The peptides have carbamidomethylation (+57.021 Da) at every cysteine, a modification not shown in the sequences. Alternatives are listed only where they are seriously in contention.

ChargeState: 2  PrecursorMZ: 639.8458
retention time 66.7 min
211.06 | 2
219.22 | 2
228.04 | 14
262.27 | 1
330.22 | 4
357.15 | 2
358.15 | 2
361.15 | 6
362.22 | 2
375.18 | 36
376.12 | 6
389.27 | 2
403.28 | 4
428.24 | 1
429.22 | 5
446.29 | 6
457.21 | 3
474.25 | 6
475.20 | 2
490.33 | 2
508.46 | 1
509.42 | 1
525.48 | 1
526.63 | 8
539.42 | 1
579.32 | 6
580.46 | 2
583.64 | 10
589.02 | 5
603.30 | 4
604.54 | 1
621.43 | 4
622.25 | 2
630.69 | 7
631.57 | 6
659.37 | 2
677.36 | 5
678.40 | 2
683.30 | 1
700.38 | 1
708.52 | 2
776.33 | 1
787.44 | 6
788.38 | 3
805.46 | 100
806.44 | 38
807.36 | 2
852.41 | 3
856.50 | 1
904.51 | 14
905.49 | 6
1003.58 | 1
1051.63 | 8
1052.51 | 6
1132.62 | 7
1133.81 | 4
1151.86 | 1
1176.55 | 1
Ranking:
1. INFVPERFEK (99%)
Calculated monoisotopic mass: 1277.6768 Da
Mass error: +0.2 ppm
Intensity explained: 78%
Cleavages seen: 8 of 9
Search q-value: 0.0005
Source protein: Valine--tRNA ligase (valS, A0A7V9Z428)
Residues: 385-394
Precursor neutral mass: 1277.677 Da
Order not shown by the fragments: P5-E6
Fragment ions: b_2-17 211.06; b_2 228.04; b_3 375.18; b_3 M+1 376.12; y_6(2+) 403.28; a_4 446.29; b_4-17 457.21; b_4 474.25; b_4 M+1 475.20; y_8(2+) 526.63; y_4 579.32; y_4 M+1 580.46; y_9(2+) 583.64; b_6 700.38; y_6-18 787.44; y_6 805.46; y_6 M+1 806.44; b_7 856.50; y_7 904.51; y_7 M+1 905.49; b_8 1003.58; y_8 1051.63; y_8 M+1 1052.51; b_9 1132.62; b_9 M+1 1133.81

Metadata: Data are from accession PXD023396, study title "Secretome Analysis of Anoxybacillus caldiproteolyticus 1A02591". Species of origin: Thermaerobacillus caldiproteolyticus. Conditions of this sample: strain: 1A02591; material: culture supernatant (secretome); medium: casein medium (0.3% casein, 0.2% yeast extract, artificial seawater, pH 7.5); time: 12 h growth at 55°C; extract: TCA/acetone precipitated proteins, trypsin digest; genome: JAEILW000000000. Digested with trypsin. The measurements used LTQ Orbitrap Elite as the mass spectrometer and CID for fragmentation. Fragment tolerance: 0.5 m/z.